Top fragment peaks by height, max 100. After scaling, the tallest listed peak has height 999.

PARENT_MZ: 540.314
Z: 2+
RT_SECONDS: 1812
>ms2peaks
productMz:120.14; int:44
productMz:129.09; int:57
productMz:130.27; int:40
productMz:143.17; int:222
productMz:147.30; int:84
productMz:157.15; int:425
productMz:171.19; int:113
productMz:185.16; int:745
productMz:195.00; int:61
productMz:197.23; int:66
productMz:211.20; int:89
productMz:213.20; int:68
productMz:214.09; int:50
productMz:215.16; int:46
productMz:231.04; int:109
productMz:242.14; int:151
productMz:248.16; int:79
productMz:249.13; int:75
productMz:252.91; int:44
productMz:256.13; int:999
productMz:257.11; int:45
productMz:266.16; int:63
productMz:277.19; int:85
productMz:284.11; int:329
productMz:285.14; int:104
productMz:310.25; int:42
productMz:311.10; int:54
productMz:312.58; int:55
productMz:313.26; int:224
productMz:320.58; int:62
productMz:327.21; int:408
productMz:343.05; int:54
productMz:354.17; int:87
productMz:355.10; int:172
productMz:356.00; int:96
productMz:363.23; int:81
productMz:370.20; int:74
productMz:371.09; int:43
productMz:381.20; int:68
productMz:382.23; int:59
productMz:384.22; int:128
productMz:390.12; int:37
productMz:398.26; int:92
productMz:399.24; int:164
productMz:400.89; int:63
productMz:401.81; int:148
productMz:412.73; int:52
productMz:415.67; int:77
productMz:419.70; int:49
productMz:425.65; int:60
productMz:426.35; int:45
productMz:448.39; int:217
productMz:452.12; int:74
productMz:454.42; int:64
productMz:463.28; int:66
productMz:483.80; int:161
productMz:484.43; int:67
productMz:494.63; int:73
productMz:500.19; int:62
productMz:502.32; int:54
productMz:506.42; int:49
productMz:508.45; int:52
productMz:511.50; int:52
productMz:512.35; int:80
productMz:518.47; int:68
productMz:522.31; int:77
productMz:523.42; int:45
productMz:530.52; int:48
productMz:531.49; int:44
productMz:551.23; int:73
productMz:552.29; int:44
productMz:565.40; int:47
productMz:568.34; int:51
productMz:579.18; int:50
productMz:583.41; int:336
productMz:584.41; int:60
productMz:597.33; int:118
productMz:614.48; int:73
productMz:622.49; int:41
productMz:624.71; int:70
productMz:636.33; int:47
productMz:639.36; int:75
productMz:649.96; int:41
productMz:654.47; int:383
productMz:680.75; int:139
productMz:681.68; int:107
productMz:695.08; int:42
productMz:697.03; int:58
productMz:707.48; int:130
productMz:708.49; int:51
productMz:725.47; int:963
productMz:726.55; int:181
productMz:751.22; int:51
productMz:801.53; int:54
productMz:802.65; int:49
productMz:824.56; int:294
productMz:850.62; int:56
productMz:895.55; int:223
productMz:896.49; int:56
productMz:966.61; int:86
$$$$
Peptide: LAAVAAAIDHK
P(correct): 99%
Modifications: none
Theoretical neutral mass: 1078.6135 Da
Share of listed intensity explained: 54%
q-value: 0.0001
Stretches of unproven order: none
Assigned peaks: 256.13 (b3) | 725.47 (y7) | 185.16 (b2) | 157.15 (a2) | 654.47 (y6) | 583.41 (y5) | 284.11 (y2) | 824.56 (y8) | 895.55 (y9) | 448.39 (y9++) | 726.55 (y7 isotope) | 355.10 (b4) | 399.24 (y3) | 483.80 (y10++) | 707.48 (y7-H2O) | 966.61 (y10) | 147.30 (y1) | 363.23 (y7++) | 512.35 (y4) | 381.20 (y3-H2O) | 266.16 (y2-H2O) | 584.41 (y5 isotope) | 896.49 (y9 isotope) | 568.34 (b7) | 636.33 (y6-H2O) | 565.40 (y5-H2O) | 426.35 (b5)

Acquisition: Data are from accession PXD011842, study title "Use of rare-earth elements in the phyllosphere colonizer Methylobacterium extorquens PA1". organism=Methylorubrum extorquens PA1. Sample details: strain: PA1; material: bacterial cells; setting: in planta (Arabidopsis thaliana phyllosphere). Protease used: trypsin. Fragment spectra were generated by HCD and measured on Orbitrap Fusion. Low-resolution MS/MS; allow 0.5 m/z on fragment masses.